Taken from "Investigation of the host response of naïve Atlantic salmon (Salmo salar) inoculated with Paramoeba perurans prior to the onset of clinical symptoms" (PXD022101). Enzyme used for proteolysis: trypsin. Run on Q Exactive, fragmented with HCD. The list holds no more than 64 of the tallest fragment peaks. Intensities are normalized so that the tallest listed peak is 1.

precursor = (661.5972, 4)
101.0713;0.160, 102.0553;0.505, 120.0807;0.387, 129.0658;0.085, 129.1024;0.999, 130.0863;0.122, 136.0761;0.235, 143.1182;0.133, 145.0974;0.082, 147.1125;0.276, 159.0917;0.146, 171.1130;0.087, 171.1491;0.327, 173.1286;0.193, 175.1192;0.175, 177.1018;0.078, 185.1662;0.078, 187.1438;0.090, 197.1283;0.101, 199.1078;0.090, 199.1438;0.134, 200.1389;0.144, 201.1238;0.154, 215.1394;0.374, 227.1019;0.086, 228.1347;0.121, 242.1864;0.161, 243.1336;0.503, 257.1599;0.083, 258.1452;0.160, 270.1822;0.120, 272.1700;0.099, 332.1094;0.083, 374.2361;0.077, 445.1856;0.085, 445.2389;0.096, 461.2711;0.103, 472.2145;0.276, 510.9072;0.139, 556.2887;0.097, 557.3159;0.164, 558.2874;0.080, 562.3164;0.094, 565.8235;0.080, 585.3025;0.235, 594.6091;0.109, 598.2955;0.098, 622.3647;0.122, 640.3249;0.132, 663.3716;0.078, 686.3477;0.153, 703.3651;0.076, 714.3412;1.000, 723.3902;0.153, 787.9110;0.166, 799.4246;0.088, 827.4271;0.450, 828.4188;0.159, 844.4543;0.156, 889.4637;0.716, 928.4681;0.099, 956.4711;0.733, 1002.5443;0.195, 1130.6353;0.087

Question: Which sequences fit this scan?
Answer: RGEELELELESDIKLPETTSVQK, probability 0.99

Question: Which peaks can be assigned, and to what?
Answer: {"immonium Q": 101.07, "immonium E": 102.06, "y1-H2O": 129.10, "y1-NH3": 130.09, "y1": 147.11, "int(PE-CO)": 199.11, "int(VQ-CO)": 200.14, "int(EL-CO)": 215.14, "int(PE)": 227.10, "int(VQ)": 228.13, "int(IK)": 242.19, "int(EL)": 243.13, "y2-H2O": 257.16, "y2-NH3": 258.15, "int(ESD)": 332.11, "y3": 374.24, "y8++": 445.24, "y4": 461.27, "b4": 472.21, "y10-NH3++": 557.32, "y5": 562.32, "y10++": 565.82, "b5": 585.30, "y11++": 622.36, "y6": 663.37, "a6": 686.35, "b6": 714.34, "y13++": 723.39, "y14++": 787.91, "a7": 799.42, "b7": 827.43, "y15++": 844.45, "y8": 889.46, "a8": 928.47, "b8": 956.47, "y9": 1002.54, "y10": 1130.64}

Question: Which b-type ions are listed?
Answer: b4, b5, b6, b7 and b8.